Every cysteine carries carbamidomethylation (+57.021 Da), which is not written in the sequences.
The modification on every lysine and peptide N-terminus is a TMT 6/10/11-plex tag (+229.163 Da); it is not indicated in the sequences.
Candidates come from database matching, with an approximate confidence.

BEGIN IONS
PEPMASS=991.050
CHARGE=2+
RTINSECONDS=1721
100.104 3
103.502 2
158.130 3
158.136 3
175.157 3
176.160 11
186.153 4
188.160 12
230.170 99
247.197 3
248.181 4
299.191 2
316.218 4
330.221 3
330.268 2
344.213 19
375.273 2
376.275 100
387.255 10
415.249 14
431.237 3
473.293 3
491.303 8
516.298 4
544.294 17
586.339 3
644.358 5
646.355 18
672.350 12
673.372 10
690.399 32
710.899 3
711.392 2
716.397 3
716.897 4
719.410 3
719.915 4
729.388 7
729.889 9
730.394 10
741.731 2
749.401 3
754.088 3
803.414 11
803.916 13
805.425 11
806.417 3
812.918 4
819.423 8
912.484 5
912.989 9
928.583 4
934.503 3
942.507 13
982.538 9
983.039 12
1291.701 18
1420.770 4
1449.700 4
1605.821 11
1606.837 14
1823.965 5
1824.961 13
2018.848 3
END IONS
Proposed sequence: NAEQFKDQADK (99%)
Elemental formula: C78[13C]12H144N19[15N]3O27 | Theoretical neutral mass: 1980.0885 Da | Matched intensity: 74% | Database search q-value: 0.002 | Species: Mus musculus | Neutral mass: 1980.085 Da | Residues whose order the peaks leave open: Q8-A9
Identified fragments: y1 376.28, y2 491.30, y4 690.40, y5 805.43, y8(2+) 719.41, b1 344.21, b2 415.25, b3 544.29, b4 672.35, b5 819.42, b7 1291.70, b7(2+) 646.36, b10 1605.82, b10(2+) 803.41, y2-H2O 473.29, y4-NH3 673.37, y8-NH3 1420.77, y8-NH3(2+) 710.90, a1 316.22, a2 387.26, a3 516.30, a4 644.36, prec-NH3(2+) 982.54, whole tag 230.17, y8(2+) iso1 719.92, b10(2+) iso1 803.92, prec-NH3(2+) iso1 983.04, b10 iso1 1606.84

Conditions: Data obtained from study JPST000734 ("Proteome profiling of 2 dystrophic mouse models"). The origin of the sample is Mus musculus. The protease here was trypsin. Recorded with HCD fragmentation (instrument: Q Exactive).